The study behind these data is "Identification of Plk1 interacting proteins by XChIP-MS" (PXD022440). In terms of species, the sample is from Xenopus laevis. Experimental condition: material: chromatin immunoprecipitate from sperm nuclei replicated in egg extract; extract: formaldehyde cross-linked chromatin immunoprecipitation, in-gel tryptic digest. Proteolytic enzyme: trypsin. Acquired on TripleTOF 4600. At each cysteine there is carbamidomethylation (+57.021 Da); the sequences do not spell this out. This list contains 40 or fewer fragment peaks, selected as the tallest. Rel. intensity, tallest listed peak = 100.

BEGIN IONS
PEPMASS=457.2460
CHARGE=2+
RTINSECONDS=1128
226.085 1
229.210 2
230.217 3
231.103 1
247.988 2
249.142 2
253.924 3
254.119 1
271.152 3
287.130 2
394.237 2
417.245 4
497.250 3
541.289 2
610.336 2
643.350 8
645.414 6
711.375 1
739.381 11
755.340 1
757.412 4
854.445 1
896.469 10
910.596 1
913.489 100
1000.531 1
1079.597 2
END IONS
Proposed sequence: RNPELER
Probability correct: 0.95
Molecular formula: C37H64N14O13
Explained intensity: 73%
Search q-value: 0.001
Observed mass: 912.477 Da
Order not shown by the fragments: R1-N2, P3-E4
Fragment ions: 271.152 [b(2)] | 287.130 [y(2)-NH3] | 417.245 [y(3)] | 497.250 [b(4)] | 610.336 [b(5)] | 643.350 [y(5)] | 739.381 [b(6)] | 913.489 [p]